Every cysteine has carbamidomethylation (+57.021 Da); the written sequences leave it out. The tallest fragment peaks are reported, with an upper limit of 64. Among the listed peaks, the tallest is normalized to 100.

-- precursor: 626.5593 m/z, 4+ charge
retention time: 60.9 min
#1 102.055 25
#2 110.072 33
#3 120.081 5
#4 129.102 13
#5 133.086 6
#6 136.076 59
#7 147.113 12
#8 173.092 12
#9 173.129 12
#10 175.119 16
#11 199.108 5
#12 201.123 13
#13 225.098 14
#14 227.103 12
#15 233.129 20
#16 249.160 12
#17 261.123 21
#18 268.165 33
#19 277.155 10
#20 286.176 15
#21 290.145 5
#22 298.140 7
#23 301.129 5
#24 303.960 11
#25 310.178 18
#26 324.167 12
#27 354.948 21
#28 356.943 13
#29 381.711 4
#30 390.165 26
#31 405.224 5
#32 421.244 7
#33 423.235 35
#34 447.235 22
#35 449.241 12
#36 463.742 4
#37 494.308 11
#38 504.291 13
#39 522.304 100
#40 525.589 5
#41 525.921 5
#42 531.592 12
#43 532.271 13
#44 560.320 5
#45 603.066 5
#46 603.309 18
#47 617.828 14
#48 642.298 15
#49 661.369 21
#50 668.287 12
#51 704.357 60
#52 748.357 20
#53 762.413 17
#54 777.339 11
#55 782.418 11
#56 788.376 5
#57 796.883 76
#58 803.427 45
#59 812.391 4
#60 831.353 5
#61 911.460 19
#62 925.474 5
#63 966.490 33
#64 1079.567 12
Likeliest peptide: HSVVVPYEPPEAGSEYTTIHYK (high)
Modified residues: none; Elemental formula: C115H167N27O36; Theoretical neutral mass: 2502.2067 Da; Precursor error: +0.6 ppm; Share of listed intensity explained: 63%; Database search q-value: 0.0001; Neutral mass: 2502.208 Da
Marked peaks: 147.113 y1; 310.178 y2; 447.235 y3; 560.320 y4; 661.369 y5; 762.413 y6; 381.711 y6^2+; 925.474 y7; 748.357 y13^2+; 796.883 y14^2+; 531.592 y14^3+; 225.098 b2; 324.167 b3; 423.235 b4; 522.304 b5; 782.418 b7; 911.460 b8; 129.102 y1-18; 788.376 y14-17^2+; 405.224 b4-18; 504.291 b5-18; 494.308 a5; 199.108 internal EP-28; 227.103 internal EP; 233.129 internal PY-28; 261.123 internal PY; 268.165 internal SVV-18; 286.176 internal SVV; 298.140 internal PEA; 301.129 internal HY; 390.165 internal PYE; 102.055 imm(E); 110.072 imm(H); 136.076 imm(Y)

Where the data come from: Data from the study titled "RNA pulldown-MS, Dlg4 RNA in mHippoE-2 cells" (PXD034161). Source organism: Mus musculus. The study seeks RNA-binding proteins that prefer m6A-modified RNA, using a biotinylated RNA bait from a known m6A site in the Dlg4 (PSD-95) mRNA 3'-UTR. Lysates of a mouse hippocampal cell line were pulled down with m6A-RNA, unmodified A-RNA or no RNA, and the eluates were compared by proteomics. Sample conditions: strain: mHippoE-2; material: hippocampal cell line lysate; extract: RNA pulldown, streptavidin-agarose, biotin elution. The peptides result from digestion with trypsin. The instrument in this experiment was Q Exactive HF.